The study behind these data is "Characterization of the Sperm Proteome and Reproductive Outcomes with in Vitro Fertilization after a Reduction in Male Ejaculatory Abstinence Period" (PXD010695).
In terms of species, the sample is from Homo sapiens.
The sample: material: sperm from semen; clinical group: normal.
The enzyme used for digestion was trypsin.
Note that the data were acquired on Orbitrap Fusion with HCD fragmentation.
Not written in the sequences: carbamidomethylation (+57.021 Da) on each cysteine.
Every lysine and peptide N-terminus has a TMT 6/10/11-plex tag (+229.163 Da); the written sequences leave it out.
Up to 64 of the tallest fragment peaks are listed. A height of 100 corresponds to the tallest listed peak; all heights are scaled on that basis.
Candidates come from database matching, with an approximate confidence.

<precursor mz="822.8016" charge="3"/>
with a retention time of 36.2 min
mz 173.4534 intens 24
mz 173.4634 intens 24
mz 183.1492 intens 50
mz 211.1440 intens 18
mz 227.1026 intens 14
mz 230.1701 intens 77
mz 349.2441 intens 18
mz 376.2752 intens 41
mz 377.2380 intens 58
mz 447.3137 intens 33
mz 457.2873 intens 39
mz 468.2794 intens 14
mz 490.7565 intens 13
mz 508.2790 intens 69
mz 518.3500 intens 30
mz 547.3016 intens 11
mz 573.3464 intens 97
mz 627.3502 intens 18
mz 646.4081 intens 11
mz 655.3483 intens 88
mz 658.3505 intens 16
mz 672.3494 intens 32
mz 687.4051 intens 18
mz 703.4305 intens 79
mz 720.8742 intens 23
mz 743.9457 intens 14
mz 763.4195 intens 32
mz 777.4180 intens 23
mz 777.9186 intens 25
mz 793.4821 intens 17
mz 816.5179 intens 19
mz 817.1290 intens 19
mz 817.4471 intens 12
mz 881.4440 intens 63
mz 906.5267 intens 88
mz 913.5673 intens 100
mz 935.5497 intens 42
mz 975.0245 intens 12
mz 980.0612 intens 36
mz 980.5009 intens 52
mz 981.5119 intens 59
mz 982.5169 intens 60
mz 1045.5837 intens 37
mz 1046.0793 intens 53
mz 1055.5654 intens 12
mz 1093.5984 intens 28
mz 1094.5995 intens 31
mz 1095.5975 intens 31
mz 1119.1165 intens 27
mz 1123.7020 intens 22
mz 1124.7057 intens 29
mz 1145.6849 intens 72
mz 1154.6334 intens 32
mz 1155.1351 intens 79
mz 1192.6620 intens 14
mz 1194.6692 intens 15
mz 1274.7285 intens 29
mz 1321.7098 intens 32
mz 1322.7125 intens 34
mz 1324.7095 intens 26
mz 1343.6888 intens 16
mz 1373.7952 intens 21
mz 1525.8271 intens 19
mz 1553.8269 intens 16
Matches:
1. FMFPEVIVEPIPIGQAAK plus a sodium ion in place of a proton (+21.982 Da), site not determined: probable, 90%
From protein: Nucleoside diphosphate kinase homolog 5 (NME5, P56597) | Location: 141-158 | Species: Homo sapiens | Neutral mass: 2465.383 Da
What each peak is: 183.1492 int. PI-CO | 211.1440 int. PI | 227.1026 int. PE | 230.1701 tag ion | 349.2441 a1 | 376.2752 y1 | 377.2380 b1 | 447.3137 y2 | 457.2873 y7 2+ | 508.2790 b2 | 518.3500 y3 | 627.3502 a3 | 646.4081 y4 | 655.3483 b3 | 687.4051 y11 2+ | 703.4305 y5 | 743.9457 y12 2+ | 793.4821 y13 2+ | 816.5179 y6 | 817.1290 p-NH3 3+ | 881.4440 b5 | 906.5267 y15 2+ | 913.5673 y7 | 980.0612 y16 2+ | 1045.5837 y17 2+ | 1046.0793 y17 2+ isotope | 1093.5984 b7 | 1094.5995 b7 isotope | 1095.5975 b7 2nd isotope | 1123.7020 y9 | 1124.7057 y9 isotope | 1192.6620 b8 | 1274.7285 y10 | 1343.6888 b9 | 1373.7952 y11 | 1525.8271 a11 | 1553.8269 b11